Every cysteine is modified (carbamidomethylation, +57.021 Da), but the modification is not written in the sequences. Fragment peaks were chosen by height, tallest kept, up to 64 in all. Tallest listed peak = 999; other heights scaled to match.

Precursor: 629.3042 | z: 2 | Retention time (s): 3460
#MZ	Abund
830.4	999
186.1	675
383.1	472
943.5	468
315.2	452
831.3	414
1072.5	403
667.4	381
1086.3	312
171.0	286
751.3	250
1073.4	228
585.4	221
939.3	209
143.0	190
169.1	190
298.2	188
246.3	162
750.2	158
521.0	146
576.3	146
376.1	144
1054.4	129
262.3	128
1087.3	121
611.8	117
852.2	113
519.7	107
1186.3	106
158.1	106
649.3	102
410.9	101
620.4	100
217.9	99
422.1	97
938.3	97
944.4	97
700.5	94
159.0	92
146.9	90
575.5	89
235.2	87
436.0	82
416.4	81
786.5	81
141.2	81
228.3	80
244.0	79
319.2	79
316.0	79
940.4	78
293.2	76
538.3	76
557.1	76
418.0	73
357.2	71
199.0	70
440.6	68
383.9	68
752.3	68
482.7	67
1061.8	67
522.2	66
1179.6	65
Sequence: ANELYEEYVK
Match confidence: confident, 99%
Close rivals: none found
Mods: none | Molecular formula: C57H84N12O20 | Error: +1.1 ppm | Bonds covered: 6 of 9 | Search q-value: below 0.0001 | Protein match: D-aminoacyl-tRNA deacylase (dtd, D6GSB1) | Position in protein: 102-111 | Taxon: Filifactor alocis | Measured neutral mass: 1256.594 Da
Annotation:
  158.1 a2
  169.1 b2-NH3
  186.1 b2
  228.3 y2-H2O
  246.3 y2
  298.2 b3-NH3
  315.2 b3
  538.3 y4
  620.4 p-H2O++
  667.4 y5
  830.4 y6
  831.3 y6 isotope
  943.5 y7
  944.4 y7 isotope
  1072.5 y8
  1073.4 y8 isotope

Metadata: The material is from Filifactor alocis. Sample conditions: material: cells; medium: fastidious anaerobe agar; time: 3 days; extract: tryptic digest (PreOmics iST). Digestion enzyme: trypsin. Acquisition details: instrument Orbitrap Fusion, fragmentation HCD. Fragment tolerance: 0.5 m/z.